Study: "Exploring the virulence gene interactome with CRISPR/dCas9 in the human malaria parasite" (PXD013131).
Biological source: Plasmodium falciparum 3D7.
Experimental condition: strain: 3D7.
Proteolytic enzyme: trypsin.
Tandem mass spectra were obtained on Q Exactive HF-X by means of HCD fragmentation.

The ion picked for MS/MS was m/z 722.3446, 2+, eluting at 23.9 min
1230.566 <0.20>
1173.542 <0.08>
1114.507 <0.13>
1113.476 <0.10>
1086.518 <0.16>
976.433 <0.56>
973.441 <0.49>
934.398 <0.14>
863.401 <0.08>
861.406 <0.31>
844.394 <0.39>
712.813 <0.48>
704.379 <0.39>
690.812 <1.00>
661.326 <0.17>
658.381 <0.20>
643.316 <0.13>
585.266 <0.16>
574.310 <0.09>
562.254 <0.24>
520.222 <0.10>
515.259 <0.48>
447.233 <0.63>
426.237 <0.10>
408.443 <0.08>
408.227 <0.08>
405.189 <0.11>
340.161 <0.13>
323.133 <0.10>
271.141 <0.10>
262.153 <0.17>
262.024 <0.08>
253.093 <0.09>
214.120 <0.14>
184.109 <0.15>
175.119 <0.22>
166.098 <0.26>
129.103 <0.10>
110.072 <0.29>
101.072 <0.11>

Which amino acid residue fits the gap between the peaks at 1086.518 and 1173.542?
With a residue mass of 87.032, serine (S) matches the gap of 87.024.

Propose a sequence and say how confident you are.
VNGSIESNQPNER, almost certain

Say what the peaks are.
mz,ion
101.072,immonium Q
175.119,y1
214.120,b2
271.141,b3
340.161,b4-18
515.259,y4
643.316,y5
844.394,y7
973.441,y8
1086.518,y9
1173.542,y10
1230.566,y11

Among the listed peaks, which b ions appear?
b2 and b3.

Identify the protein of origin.
26S proteasome regulatory subunit RPN7, putative (PF3D7_1129200, Q8II71), residues 354 to 366.